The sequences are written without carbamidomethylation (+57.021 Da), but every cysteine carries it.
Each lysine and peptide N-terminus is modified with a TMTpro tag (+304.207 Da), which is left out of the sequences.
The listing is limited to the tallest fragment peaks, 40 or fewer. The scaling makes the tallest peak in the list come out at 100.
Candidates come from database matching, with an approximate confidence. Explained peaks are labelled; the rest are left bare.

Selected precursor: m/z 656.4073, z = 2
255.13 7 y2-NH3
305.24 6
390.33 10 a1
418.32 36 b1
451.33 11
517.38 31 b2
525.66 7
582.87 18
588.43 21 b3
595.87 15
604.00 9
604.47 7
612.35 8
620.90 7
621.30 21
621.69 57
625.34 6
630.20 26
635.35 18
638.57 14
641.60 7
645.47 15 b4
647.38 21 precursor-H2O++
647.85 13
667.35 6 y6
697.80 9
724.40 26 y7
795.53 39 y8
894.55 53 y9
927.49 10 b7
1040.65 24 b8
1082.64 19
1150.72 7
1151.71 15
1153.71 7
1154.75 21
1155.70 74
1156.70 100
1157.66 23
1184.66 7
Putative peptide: LVAGPGQLPR (0.99)
PTMs: only the fixed ones | Precursor mass error: +0.4 ppm | Backbone bonds with an ion: 6 of 9 | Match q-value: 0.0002 | Protein: Butyryl-CoA dehydrogenase (KY5_5837, A0A291QHD7) | Protein's organism: Streptomyces formicae | Precursor neutral mass: 1310.800 Da

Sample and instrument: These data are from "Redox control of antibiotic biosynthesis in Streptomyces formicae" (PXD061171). Material from Streptomyces formicae was analysed. Sample details: material: whole-cell biomass; medium: SFM agar; time: 5 days growth. The proteins had been digested by trypsin. MS2 spectra: CID, acquired on Orbitrap Eclipse. Fragments were measured at unit resolution, so match them within 0.5 m/z.